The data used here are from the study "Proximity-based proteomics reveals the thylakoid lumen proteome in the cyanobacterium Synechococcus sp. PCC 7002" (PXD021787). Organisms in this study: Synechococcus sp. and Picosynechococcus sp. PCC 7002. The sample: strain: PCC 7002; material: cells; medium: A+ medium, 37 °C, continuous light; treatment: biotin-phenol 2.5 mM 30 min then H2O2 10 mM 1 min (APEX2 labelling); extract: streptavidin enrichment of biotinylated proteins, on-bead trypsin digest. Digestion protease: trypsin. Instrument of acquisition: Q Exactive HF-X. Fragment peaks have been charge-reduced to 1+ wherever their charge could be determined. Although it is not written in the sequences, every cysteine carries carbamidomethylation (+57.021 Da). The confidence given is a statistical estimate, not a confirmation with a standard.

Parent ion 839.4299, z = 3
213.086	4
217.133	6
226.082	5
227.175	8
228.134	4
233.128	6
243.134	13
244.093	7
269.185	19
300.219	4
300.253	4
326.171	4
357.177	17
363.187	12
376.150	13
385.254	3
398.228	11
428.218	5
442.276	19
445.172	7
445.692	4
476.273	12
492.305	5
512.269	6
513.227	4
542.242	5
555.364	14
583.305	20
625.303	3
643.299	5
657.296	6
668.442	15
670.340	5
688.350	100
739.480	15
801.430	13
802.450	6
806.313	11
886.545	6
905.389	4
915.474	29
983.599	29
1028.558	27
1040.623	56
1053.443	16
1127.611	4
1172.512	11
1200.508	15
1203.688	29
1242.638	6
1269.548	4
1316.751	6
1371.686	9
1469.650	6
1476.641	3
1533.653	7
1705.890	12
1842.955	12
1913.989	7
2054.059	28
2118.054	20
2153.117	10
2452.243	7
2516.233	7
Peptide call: no confident match
Observed mass: 2515.268 Da